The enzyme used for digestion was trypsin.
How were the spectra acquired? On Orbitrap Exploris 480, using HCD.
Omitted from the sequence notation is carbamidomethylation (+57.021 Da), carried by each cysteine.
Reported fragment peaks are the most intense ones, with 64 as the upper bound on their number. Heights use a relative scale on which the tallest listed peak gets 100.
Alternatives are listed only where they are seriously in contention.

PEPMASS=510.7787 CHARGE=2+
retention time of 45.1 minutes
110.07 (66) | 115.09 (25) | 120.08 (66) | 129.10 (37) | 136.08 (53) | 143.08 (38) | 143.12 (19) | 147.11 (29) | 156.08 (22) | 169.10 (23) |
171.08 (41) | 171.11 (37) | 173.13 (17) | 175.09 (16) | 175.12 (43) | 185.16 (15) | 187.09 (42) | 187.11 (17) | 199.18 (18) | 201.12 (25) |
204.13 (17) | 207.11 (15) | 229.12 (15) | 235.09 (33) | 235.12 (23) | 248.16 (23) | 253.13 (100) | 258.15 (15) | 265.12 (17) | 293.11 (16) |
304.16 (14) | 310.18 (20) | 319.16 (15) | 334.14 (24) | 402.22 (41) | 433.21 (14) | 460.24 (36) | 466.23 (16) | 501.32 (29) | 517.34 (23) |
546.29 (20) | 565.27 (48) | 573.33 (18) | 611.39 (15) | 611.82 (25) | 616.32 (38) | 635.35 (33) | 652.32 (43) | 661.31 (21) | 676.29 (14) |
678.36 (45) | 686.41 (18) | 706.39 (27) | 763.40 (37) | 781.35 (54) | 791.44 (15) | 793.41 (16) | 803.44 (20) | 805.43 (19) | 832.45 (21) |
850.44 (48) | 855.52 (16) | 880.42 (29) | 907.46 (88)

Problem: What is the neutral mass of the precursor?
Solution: 1019.543 Da. Working: subtract the proton mass 1.00728 from the m/z, then multiply by 2.

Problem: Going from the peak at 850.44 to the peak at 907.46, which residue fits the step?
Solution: A gap of 57.02 fits glycine (G), residue mass 57.02.

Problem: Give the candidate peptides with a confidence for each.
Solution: LGSFDNIVR (confidence 99%)

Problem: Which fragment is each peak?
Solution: 120.08: imm(F) | 143.12: a2 | 171.11: b2 | 175.12: y1 | 258.15: b3 | 501.32: y4 | 850.44: y7 | 907.46: y8

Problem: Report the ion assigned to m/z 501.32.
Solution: m/z 501.32 = y4; the last 4 residues (NIVR), charge 1+.

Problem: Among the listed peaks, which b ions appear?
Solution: b2 and b3.